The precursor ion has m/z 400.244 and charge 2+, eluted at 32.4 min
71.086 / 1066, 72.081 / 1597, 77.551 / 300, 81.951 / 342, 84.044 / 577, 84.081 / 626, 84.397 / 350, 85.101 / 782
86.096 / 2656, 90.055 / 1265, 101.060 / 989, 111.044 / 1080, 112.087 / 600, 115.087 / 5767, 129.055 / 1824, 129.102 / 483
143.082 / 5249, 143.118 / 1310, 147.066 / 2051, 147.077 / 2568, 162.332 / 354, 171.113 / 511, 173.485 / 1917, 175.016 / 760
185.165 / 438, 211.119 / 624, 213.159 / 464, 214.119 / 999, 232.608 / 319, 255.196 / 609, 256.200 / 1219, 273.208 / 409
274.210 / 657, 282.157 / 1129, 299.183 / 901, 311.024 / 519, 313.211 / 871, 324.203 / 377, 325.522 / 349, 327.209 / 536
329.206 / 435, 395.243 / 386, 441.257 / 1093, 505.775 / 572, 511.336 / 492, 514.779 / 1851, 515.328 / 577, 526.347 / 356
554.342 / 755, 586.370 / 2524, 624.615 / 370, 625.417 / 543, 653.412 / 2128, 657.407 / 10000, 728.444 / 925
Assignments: immonium V = 72.081 | immonium L/I = 86.096 | y1 = 90.055 | immonium R-NH3 = 112.087 | a2 = 115.087 | b2 = 143.082 | y2 = 147.077 | internal LV-CO = 185.165 | internal LV = 213.159 | b3 = 214.119 | internal AAR = 299.183 | b7^2 = 327.209 | y7^2 = 329.206 | b5 = 441.257 | y5 = 515.328 | a6 = 526.347 | b6 = 554.342 | y6 = 586.370 | a7 = 625.417 | b7 = 653.412 | y7 = 657.407 | y8 = 728.444
ID: AAAARLVGA
Posterior probability: 99%
Modified residues: none; Formula: C34H62N12O10; Theoretical neutral mass: 798.4712 Da; Share of listed intensity explained: 62%; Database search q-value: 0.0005; From protein: Stress-70 protein, mitochondrial (HSPA9, P38646); Location: 7-15; Observed mass: 798.473 Da

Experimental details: The sample originates from Homo sapiens. Experimental condition: run type: fraction series; strain: SK-N-MC expressing HLA-A*02:01; material: cells; health: Ewing sarcoma; treatment: interferon gamma; dose: 100 IU/mL; time: 24 h; extract: HLA class I peptides (bb7.2 immunoprecipitation); fraction: 2. The peptides were measured without protease digestion. The measurements used Orbitrap Fusion as the mass spectrometer and HCD for fragmentation.